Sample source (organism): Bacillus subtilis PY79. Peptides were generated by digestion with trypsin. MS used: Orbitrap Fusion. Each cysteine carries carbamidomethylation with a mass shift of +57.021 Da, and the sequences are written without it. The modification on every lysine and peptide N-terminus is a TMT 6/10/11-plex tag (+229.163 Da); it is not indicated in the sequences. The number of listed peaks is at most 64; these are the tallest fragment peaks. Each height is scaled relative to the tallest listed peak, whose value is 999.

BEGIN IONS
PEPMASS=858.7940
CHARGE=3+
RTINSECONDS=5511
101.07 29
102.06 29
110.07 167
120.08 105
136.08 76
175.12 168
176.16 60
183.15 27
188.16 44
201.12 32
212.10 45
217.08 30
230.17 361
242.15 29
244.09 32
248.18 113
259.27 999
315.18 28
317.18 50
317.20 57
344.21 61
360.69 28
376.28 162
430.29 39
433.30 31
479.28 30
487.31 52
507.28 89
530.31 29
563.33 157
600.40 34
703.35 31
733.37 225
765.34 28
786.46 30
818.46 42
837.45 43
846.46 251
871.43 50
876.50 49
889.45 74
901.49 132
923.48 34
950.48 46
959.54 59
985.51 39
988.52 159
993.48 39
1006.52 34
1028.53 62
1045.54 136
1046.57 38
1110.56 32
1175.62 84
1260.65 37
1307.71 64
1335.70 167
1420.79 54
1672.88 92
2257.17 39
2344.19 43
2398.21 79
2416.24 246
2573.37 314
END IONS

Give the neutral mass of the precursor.
The calculation (m/z − 1.00728) × 3 returns 2573.360 Da.

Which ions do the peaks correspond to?
y1 +R at 175.12, y5^2 at 360.69, y8 +PLD at 1045.54, b1 +N at 344.21, b2 +Y at 507.28, b4 +PE at 733.37, b5 +L at 846.46, b6 +I at 959.54, b7 +S at 1046.57, b8 +E at 1175.62, y5-17 at 703.35, y8-17 at 1028.53, a2 at 479.28, a5 at 818.46, imm. Q at 101.07, imm. E at 102.06, imm. Y at 136.08, tag ion at 230.17

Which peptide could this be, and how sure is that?
NYPELISELQIPLDEYPRR (high)

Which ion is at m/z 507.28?
The m/z 507.28 peak is b2, meaning the first 2 residues (NY), charge 1+.